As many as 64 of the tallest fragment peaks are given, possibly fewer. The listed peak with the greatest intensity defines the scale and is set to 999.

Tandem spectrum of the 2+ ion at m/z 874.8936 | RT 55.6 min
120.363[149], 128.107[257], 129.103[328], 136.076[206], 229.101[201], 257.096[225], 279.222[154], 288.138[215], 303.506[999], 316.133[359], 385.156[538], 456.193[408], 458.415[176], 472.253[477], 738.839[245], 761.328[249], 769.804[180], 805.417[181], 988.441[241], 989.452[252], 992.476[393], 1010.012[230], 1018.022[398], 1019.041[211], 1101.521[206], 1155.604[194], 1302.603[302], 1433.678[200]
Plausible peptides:
1. [Acetyl]-LC[Carbamidomethyl]MGSGLNLC[Carbamidomethyl]EPNNK (prob. 40%)
2. something else (prob. 60%)
Neutral mass: 1747.773 Da
Fragment ions:
472.253	y4
316.133	b2
129.103	y1-H2O
1302.603	y12
128.107	a1
989.452	b9 13C
761.328	b7
988.441	b9
288.138	a2
1101.521	y9
1433.678	y13

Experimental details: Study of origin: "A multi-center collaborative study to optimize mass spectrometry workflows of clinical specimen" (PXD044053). Sample from Homo sapiens. The sample was digested using trypsin. Method used for fragmentation: HCD.